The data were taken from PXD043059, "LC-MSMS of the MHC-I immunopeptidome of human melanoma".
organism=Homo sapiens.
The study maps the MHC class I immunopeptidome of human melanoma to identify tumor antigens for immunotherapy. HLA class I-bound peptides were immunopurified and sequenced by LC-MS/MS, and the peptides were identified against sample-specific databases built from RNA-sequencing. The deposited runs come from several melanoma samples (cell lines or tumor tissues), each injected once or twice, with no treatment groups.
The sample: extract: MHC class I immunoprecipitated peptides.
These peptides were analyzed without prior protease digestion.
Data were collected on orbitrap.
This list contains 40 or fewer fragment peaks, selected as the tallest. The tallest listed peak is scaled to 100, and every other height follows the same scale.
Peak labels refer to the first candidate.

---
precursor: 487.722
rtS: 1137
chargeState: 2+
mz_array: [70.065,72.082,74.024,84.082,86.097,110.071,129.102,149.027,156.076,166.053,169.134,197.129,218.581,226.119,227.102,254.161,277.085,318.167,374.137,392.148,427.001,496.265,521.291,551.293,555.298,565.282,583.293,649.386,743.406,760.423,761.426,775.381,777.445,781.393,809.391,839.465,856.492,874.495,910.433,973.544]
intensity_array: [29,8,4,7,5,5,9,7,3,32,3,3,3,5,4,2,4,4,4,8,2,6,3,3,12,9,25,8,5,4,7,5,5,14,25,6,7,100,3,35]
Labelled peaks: 166.05 is y1 +M[+15.9949]; 392.15 is y3 +PE; 254.16 is b2 +RP; 496.27 is b5 +GAN; 583.29 is b6 +S; 809.39 is b8 +PE; 277.09 is y2-H2O; 374.14 is y3-H2O; 565.28 is b6-H2O; 555.30 is a6; 781.39 is a8; 226.12 is int. PGA; 70.07 is imm P
Proposed sequence: RPGANSPEM[+15.9949], probability 0.99
Modified residues: oxidation on M9; Elemental formula: C38H63N13O15S; Explained intensity: 41%; Bonds covered: 4 of 8; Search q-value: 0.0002; Protein match: ATP-dependent RNA helicase DDX1 (DDX1, Q92499); Location: 476-484; Protein's organism: Homo sapiens; Residues the ladder does not order: R1-P2, G3-N5, P7-E8